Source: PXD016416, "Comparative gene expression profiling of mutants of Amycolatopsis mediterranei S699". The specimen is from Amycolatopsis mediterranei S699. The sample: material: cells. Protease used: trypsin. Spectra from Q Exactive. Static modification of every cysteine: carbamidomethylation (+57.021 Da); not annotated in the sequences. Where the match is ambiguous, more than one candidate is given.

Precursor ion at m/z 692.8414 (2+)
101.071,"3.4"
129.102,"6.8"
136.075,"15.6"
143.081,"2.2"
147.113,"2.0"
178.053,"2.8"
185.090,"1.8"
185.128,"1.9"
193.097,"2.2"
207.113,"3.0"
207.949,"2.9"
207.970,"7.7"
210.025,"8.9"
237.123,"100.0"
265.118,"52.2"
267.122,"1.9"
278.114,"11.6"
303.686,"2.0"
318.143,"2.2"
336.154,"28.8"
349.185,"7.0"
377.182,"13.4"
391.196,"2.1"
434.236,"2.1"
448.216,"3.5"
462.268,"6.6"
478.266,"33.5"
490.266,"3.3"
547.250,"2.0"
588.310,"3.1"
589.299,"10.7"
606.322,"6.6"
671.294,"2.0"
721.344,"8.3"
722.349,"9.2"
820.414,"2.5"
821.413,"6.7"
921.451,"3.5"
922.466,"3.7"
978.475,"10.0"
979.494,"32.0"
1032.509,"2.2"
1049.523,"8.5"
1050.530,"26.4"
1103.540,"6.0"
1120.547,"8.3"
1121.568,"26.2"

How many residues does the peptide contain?
Peptide length = 13 residues.

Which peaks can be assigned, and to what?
{"147.113": "y1 +K", "478.266": "y4 +PSF", "606.322": "y5 +Q", "721.344": "y6 +D", "820.414": "y7 +V", "921.451": "y8 +T", "978.475": "y9 +G", "1049.523": "y10 +A", "1120.547": "y11 +A", "265.118": "b2 +TY", "336.154": "b3 +A", "129.102": "y1-H2O", "588.310": "y5-H2O", "589.299": "y5-NH3", "1032.509": "y10-NH3", "1103.540": "y11-NH3", "318.143": "b3-H2O", "547.250": "b6-H2O", "237.123": "a2", "143.081": "internal AA", "185.090": "internal PS", "101.071": "Imm-Q", "136.075": "Imm-Y"}

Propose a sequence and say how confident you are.
TYAAGTVDQPSFK
Confidence in the match: 99%

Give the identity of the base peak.
That's a2 at m/z 237.123, in other words the first 2 residues (TY), charge 1+, minus CO.

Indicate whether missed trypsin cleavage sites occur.
The peptide contains none.

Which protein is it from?
Cytidine deaminase (RAM_33975, A0A9R0UC00), residues 37 to 49.